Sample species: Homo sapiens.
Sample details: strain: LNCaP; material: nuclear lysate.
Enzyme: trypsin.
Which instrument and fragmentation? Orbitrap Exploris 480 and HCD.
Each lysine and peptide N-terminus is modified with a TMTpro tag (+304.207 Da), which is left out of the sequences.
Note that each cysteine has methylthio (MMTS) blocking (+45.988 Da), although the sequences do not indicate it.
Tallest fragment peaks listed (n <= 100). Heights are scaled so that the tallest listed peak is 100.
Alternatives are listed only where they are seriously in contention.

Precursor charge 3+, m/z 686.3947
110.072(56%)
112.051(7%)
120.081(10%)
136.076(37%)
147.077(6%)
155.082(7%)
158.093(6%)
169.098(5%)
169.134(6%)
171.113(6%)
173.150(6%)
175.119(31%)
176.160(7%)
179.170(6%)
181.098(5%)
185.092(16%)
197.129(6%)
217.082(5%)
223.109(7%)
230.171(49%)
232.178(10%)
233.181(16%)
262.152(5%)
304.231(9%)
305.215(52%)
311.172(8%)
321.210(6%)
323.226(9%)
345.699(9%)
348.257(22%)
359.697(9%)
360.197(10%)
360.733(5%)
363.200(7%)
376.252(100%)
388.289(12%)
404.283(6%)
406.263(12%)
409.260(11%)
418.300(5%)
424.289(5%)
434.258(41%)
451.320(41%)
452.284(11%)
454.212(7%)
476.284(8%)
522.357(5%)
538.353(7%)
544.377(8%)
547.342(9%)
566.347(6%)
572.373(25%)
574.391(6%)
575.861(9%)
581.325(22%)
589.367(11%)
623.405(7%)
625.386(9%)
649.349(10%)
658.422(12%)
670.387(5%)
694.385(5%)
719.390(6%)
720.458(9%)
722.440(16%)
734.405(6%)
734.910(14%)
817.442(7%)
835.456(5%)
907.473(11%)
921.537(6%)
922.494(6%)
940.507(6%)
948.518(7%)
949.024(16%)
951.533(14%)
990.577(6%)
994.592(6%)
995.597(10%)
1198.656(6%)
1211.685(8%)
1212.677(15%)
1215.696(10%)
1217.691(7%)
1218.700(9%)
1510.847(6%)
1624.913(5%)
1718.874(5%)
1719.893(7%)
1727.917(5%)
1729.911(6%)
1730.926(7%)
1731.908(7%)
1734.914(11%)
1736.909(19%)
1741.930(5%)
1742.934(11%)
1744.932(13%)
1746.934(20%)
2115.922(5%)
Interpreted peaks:
y(1) +R 175.119
y(2) +S 262.152
y(3) +T 363.200
y(4) +L 476.284
y(5) +I 589.367
y(7)^2 +KE 575.861
y(11) 1510.847
b(1) +E 434.258
b(2) +I 547.342
b(6) 907.473
b(7)^2 +K 670.387
b(8)^2 +E 734.910
y(1)-NH3 158.093
a(1) 406.263
intact tag 305.215
Match: EIGTSDKEILTSR
Estimated confidence: 90%
Chemical formula: C76[13C]14H155N19[15N]4O30; Calculated mass: 2056.1661 Da; Precursor error: -1.9 ppm; Source protein: Polyribonucleotide nucleotidyltransferase 1, mitochondrial (PNPT1, Q8TCS8); Taxon: Homo sapiens; Observed mass: 2056.162 Da